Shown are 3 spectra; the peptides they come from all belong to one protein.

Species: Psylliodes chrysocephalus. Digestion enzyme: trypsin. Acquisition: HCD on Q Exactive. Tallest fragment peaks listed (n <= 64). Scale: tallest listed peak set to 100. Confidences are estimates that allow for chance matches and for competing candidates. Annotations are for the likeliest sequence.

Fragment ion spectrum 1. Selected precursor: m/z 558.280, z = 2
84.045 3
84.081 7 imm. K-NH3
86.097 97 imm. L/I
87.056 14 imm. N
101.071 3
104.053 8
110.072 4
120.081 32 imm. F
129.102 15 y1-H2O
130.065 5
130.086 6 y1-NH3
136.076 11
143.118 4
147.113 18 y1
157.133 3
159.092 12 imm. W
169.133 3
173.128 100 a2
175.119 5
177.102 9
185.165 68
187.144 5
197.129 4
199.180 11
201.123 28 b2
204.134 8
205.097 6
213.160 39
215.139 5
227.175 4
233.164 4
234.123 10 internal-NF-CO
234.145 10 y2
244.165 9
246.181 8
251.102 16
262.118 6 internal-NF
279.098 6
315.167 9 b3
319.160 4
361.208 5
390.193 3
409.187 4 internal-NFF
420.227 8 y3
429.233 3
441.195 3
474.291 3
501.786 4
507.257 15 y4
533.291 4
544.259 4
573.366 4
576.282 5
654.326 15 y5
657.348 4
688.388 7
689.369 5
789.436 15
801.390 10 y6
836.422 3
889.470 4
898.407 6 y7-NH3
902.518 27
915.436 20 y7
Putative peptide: SLNFFSWSK
How sure: 99%
Lower-ranked matches: none close
Looks chimeric with: IVITDVLDVK (2+, m/z 557.84): b2 213.160, y2 246.181, y3 361.208, y4 474.291, y6 688.388, y7 789.436, y8 902.518

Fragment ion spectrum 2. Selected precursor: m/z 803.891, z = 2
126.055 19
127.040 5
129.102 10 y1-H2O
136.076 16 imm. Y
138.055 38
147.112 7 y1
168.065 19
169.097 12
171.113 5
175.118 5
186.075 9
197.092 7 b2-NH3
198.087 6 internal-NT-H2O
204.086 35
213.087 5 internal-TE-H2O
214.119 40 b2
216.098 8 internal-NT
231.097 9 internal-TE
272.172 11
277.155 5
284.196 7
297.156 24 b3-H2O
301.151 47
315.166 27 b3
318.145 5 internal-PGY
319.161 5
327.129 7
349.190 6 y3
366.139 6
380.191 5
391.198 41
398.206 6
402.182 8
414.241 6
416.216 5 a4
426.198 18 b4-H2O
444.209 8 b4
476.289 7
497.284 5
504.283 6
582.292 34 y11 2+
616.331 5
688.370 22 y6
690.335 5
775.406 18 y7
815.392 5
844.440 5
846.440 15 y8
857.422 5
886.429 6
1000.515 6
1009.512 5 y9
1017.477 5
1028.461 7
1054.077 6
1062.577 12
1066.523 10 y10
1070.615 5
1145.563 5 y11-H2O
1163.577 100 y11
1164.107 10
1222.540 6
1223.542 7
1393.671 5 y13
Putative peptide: VNTEPGYASPLEAMK
How sure: 99%
Lower-ranked matches: none close

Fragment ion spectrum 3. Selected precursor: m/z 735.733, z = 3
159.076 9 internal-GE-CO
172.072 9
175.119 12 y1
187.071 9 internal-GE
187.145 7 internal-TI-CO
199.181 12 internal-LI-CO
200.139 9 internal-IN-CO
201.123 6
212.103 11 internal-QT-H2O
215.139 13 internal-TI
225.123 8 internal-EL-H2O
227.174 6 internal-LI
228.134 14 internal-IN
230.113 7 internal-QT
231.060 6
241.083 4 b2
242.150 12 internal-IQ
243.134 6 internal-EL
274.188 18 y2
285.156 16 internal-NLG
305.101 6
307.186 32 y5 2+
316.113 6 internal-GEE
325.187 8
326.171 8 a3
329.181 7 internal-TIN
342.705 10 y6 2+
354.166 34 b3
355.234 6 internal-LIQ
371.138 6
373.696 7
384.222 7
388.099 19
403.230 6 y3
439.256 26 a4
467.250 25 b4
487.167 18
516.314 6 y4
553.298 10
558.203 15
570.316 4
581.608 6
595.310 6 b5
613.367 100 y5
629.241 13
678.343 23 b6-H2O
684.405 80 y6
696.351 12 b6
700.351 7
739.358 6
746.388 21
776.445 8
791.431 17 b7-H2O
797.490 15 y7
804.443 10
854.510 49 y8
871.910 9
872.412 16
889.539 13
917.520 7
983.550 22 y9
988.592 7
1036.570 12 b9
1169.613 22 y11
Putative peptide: (pyro)-QELIQTINLGEEGIAPLEVR
How sure: 99%
Lower-ranked matches: none close

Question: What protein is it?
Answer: Methanethiol oxidase (PSYICH_LOCUS7203, A0A9P0CVX5).

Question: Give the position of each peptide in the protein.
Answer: VNTEPGYASPLEAMK (2-16), SLNFFSWSK (228-236), QELIQTINLGEEGIAPLEVR (237-256).

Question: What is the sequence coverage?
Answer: 9% coverage, from 44 of 477 residues.